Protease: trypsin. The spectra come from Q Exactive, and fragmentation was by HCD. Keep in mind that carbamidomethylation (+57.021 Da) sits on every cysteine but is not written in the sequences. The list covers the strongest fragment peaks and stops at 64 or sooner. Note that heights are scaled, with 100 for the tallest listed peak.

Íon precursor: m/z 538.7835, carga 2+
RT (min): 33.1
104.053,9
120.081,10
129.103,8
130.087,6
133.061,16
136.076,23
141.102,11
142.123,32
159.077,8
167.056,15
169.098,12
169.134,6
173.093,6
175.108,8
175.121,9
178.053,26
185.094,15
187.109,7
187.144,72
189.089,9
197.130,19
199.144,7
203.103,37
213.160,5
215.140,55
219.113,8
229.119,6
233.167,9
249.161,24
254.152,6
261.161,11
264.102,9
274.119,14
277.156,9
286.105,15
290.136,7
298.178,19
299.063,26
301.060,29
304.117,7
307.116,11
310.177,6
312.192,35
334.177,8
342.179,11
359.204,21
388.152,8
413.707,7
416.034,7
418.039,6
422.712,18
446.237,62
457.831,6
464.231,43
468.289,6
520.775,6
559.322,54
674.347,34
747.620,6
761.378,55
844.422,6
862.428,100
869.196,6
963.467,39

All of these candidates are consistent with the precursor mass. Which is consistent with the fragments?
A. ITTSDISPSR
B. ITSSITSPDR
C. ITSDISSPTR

It's A: ITTSDISPSR.

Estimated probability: 99%
Labelled peaks: 862.428 is y8; 187.144 is a2; 446.237 is y4; 215.140 is b2; 761.378 is y7; 559.322 is y5; 963.467 is y9; 203.103 is int. TT; 674.347 is y6; 359.204 is y3; 197.130 is b2-H2O; 298.178 is b3-H2O; 422.712 is y8-H2O^2+; 286.105 is int. TSD-H2O; 185.094 is int. SP; 342.179 is y3-NH3; 189.089 is int. TS; 175.121 is y1; 175.108 is int. TT-CO; 304.117 is int. TSD; 290.136 is int. TTS; 229.119 is int. DI; 844.422 is y8-H2O